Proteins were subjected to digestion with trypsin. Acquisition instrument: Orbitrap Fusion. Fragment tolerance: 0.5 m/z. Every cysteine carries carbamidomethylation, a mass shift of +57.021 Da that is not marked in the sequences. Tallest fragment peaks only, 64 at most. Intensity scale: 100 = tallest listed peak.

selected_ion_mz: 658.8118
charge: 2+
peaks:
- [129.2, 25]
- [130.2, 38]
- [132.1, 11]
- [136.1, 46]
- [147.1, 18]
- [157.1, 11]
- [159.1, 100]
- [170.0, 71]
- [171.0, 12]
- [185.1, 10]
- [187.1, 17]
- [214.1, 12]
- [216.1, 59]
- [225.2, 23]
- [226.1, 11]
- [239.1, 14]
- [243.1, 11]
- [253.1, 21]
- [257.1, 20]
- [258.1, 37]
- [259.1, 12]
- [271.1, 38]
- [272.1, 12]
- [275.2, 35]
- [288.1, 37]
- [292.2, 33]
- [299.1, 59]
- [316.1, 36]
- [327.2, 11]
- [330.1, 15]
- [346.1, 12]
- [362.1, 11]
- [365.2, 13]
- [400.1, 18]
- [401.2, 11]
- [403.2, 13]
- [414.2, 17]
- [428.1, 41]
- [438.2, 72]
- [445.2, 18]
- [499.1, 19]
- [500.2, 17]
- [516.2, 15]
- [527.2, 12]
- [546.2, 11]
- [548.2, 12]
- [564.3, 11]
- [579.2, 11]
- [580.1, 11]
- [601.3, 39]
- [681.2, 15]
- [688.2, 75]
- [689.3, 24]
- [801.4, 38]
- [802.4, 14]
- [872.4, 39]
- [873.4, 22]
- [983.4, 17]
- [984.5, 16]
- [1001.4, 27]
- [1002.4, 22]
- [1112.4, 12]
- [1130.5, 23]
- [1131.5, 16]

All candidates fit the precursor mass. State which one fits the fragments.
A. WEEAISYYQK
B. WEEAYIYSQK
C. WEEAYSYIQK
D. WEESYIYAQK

Pick A, WEEAISYYQK. Matched b and y ions by option: 13 for A, 11 for B, 10 for C and 8 for D.

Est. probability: 99%
Interpreted peaks: immonium Y = 136.1 | y1 = 147.1 | y2-H2O = 257.1 | y2-NH3 = 258.1 | y2 = 275.2 | a2 = 288.1 | b2 = 316.1 | y3 = 438.2 | b3 = 445.2 | b4 = 516.2 | y4 = 601.3 | y5 = 688.2 | y5 iso1 = 689.3 | y6 = 801.4 | y6 iso1 = 802.4 | y7 = 872.4 | y7 iso1 = 873.4 | y8-H2O = 983.4 | y8 = 1001.4 | y8 iso1 = 1002.4 | y9 = 1130.5 | y9 iso1 = 1131.5